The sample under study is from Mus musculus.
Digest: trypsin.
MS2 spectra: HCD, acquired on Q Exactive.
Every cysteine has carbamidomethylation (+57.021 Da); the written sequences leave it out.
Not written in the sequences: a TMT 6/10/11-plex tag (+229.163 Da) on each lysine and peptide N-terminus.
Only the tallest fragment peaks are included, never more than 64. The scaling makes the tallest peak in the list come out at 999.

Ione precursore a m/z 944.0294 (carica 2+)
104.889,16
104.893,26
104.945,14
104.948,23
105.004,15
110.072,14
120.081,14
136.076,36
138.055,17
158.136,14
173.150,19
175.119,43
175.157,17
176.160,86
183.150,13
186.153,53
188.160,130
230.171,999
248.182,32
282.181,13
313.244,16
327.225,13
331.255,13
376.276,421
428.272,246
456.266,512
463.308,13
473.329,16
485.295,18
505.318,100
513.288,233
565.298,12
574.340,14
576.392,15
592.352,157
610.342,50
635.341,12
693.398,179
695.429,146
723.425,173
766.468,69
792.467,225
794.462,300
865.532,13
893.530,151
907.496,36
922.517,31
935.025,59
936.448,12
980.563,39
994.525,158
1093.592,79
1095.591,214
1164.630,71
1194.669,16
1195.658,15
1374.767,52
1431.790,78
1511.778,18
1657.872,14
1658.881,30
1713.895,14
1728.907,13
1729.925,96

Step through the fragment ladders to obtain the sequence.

With m/z 944.0294 and charge 2+, the precursor has a neutral mass of 1886.044 Da.

The y series is read from the C-terminus and starts from water plus a proton (19.018):
y1 376.276: +357.258 = K(+229.16)
y2 505.318: +129.042 = E
y3 592.352: +87.034 = S
y4 693.398: +101.046 = T
y5 792.467: +99.069 = V
y6 907.496: +115.029 = D
y7 994.525: +87.029 = S
y8 1093.592: +99.067 = V
y9 1164.630: +71.038 = A
y11 1374.767: +210.137 = a gap (could be L/I + P, in either order)
y12 1431.790: +57.023 = G
MH+ minus the last y ion: 455.26 = a gap (could be E + P, after taking off the terminal +229.16, in either order)

For the b series, read from the N-terminus and start from a proton (1.007):
b1 327.225: +326.218 = P with the terminal +229.16
b2 456.266: +129.041 = E
b3 513.288: +57.022 = G
b4 610.342: +97.054 = P
b5 723.425: +113.083 = L/I
b6 794.462: +71.037 = A
b7 893.530: +99.068 = V
b8 980.563: +87.033 = S
b9 1095.591: +115.028 = D
b10 1194.669: +99.078 = V
b(n) 1511.778: +317.109 = a gap (could be M + W, in either order)
Going from the last b ion to the whole peptide (MH+ minus water): 357.26 = K(+229.16)

The match is PEGPLAVSDVTSEK (calculated mass 1886.040 Da). The ladders do not distinguish L from I.

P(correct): 0.99
Identified fragments:
m/z 230.17: cleaved tag
m/z 282.18: PLA internal
m/z 327.23: b1+
m/z 376.28: y1+
m/z 428.27: a2+
m/z 456.27: b2+
m/z 485.30: a3+
m/z 505.32: y2+
m/z 513.29: b3+
m/z 574.34: y3-H2O+
m/z 592.35: y3+
m/z 610.34: b4+
m/z 693.40: y4+
m/z 695.43: a5+
m/z 723.43: b5+
m/z 766.47: a6+
m/z 792.47: y5+
m/z 794.46: b6+
m/z 865.53: a7+
m/z 893.53: b7+
m/z 907.50: y6+
m/z 935.03: parent-H2O++
m/z 980.56: b8+
m/z 994.53: y7+
m/z 1093.59: y8+
m/z 1095.59: b9+
m/z 1164.63: y9+
m/z 1194.67: b10+
m/z 1374.77: y11+
m/z 1431.79: y12+
m/z 1511.78: b13+